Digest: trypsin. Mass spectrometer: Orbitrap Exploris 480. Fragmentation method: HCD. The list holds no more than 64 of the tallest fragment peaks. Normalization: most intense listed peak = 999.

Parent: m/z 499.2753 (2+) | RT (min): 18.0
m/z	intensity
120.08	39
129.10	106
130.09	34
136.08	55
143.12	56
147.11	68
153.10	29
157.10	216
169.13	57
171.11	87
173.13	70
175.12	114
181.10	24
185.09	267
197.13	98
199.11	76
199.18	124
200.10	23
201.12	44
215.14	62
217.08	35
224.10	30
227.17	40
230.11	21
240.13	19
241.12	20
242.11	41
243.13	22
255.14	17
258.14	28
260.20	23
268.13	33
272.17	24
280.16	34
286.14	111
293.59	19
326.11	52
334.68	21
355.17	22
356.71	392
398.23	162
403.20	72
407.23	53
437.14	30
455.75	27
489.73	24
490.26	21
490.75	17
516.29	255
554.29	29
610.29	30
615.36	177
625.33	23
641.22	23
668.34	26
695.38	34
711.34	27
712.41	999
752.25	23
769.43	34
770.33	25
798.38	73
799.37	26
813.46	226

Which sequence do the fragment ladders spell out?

The neutral mass calculated from the precursor m/z 499.2753 and charge 2+ is 996.536 Da.

For the y series, read from the C-terminus and start from water plus a proton (19.018):
y1 175.12: +156.10 = R
y3 403.20: +228.08 = a gap that may be M + P, or N + N (this step gives no order)
y4 516.29: +113.09 = L/I
y5 615.36: +99.07 = V
y6 712.41: +97.05 = P
y7 813.46: +101.05 = T
From the final y ion to the whole peptide (MH+): 184.08 = a gap that may be P + S (this step gives no order)

b-ion series, N-terminus onward, starting at 1.007 (a proton):
b2 185.09: +184.08 = a gap that may be P + S (this step gives no order)
b3 286.14: +101.05 = T

Result: <gap 184.08>TPVL<gap 228.08>R, incomplete where a mass is shown. L stands for leucine or isoleucine, which have the same mass.

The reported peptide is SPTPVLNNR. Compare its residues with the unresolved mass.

Gap 184.08 -> SP (184.085)
Gap 228.08 -> NN (228.086)
The peptide's calculated mass is 996.535 Da.

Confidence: almost certain
Labelled peaks: a2 157.10, internal PV-CO 169.13, internal PT-CO 171.11, y1 175.12, internal PT-H2O 181.10, b2 185.09, internal PV 197.13, internal PT 199.11, a3 258.14, b3-H2O 268.13, b3 286.14, y6++ 356.71, y7-H2O++ 398.23, y3 403.20, y7++ 407.23, y8++ 455.75, y4 516.29, y5 615.36, y6-NH3 695.38, y6 712.41, y7 813.46